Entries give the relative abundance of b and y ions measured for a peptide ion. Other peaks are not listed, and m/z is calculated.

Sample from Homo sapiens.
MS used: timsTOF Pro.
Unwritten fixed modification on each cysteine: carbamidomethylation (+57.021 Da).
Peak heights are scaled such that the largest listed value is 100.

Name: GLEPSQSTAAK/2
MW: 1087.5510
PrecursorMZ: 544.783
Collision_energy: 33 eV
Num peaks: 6
477.267 100 y5
605.325 40 y6
612.299 63 b6
692.357 65 y7
789.410 75 y8
918.453 54 y9

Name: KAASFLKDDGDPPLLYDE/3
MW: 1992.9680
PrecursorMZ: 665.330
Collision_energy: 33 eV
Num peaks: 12
263.087 100 y2
574.783 50 b11²⁺
618.361 52 b6
623.309 90 b12²⁺
671.836 84 b13²⁺
728.378 89 b14²⁺
784.920 69 b15²⁺
846.424 78 y7
866.451 50 b16²⁺
933.444 79 y17²⁺
1033.531 99 b10
1148.558 8 b11

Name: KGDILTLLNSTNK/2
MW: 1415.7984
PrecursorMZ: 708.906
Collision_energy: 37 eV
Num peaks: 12
414.235 100 b4
449.235 54 y4
527.319 92 b5
676.362 88 y6
741.451 48 b7
789.446 55 y7
854.535 65 b8
890.494 54 y8
968.578 89 b9
1003.578 85 y9
1116.662 80 y10
1288.711 47 y12

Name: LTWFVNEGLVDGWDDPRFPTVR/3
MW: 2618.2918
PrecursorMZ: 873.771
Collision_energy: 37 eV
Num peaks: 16
401.218 61 b3
436.759 70 y7²⁺
548.287 61 b4
619.356 63 y5
647.355 33 b5
761.398 45 b6
780.384 63 y13²⁺
836.926 62 y14²⁺
865.436 100 y15²⁺
872.510 40 y7
929.958 70 y16²⁺
986.979 72 y17²⁺
1036.513 36 y18²⁺
1060.546 6 b9
1110.048 48 y19²⁺
1203.087 83 y20²⁺